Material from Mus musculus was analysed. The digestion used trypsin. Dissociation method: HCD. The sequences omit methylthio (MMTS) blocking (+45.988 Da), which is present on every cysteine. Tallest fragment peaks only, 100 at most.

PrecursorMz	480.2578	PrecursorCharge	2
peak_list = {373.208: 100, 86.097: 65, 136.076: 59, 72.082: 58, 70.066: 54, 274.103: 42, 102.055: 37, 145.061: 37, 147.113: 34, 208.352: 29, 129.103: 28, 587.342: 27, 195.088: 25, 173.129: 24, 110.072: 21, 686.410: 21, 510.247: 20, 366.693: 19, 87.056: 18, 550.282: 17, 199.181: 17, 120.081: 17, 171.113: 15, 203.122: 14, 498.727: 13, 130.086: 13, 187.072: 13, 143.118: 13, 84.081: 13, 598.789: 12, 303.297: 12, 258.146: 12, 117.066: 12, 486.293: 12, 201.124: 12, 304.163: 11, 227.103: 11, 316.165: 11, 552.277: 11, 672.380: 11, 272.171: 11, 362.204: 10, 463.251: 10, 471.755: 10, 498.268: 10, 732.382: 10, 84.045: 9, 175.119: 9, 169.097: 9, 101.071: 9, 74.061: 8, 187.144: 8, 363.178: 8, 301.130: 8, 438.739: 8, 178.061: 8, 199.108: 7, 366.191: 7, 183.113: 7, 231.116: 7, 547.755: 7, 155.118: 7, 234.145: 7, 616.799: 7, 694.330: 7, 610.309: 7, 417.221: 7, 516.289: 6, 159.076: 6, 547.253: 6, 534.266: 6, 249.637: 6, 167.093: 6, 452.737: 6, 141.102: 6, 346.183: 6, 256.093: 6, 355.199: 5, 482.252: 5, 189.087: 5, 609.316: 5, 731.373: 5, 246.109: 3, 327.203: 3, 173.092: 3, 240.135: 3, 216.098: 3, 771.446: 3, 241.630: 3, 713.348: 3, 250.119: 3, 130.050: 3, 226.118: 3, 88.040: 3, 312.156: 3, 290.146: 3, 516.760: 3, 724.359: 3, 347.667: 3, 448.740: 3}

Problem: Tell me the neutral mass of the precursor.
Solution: 958.501 Da, the result of (m/z minus 1.00728) times 2.

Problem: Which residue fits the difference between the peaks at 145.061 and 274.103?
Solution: The separation is 129.042, consistent with glutamate (E) at residue mass 129.043.

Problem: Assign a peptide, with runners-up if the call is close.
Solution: SGEVTIPEK
Chance of being right: 0.99
Runners-up: none

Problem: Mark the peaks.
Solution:
  147.113 y(1)
  373.208 y(3)
  486.293 y(4)
  587.342 y(5)
  686.410 y(6)
  145.061 b(2)
  274.103 b(3)
  129.103 y(1)-H2O
  130.086 y(1)-NH3
  258.146 y(2)-H2O
  355.199 y(3)-H2O
  256.093 b(3)-H2O
  117.066 a(2)
  246.109 a(3)
  70.066 imm P
  72.082 imm V
  74.061 imm T
  84.045 imm E-H2O
  84.081 imm K-NH3
  86.097 imm L/I
  102.055 imm E

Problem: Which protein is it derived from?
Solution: Protein TASOR 2 (Tasor2, Q5DTT3), residues 1413 to 1421.